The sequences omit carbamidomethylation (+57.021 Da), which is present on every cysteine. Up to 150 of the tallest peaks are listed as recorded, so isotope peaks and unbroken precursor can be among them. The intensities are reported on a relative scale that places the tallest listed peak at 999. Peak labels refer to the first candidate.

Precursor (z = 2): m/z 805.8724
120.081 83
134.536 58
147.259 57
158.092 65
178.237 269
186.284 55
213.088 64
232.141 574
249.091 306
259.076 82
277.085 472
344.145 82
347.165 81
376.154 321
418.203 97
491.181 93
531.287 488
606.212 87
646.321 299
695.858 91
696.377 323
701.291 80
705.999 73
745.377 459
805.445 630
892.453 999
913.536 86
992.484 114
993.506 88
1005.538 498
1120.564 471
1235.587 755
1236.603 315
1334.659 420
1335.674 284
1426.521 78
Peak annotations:
- 232.141: y2 +GR
- 347.165: y3 +D
- 418.203: y4 +A
- 531.287: y5 +L
- 646.321: y6 +D
- 745.377: y7 +V
- 892.453: y8 +F
- 1005.538: y9 +L
- 1120.564: y10 +D
- 1235.587: y11 +D
- 1334.659: y12 +V
- 277.085: b2 +M[Oxidation]E
- 376.154: b3 +V
- 491.181: b4 +D
- 606.212: b5 +D
- 158.092: y1-NH3
- 213.088: b2-CH4SO
- 259.076: b2-H2O
- 249.091: a2
- 344.145: int(EVD)
- 120.081: imm. F
Candidate peptides:
* M[Oxidation]EVDDLFVDLADGR - almost certain
Mass error: +0.5 ppm; Share of listed intensity explained: 72%; Bonds covered: 11 of 13; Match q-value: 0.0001; Observed mass: 1609.730 Da; Residues whose order the peaks leave open: M1-E2, G13-R14

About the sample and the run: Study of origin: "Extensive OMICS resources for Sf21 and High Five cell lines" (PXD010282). The study's record names Spodoptera frugiperda and Trichoplusia ni. Digestion was done with trypsin. The peak lists were processed by MaxQuant, which moves fragments of known charge to their 1+ m/z.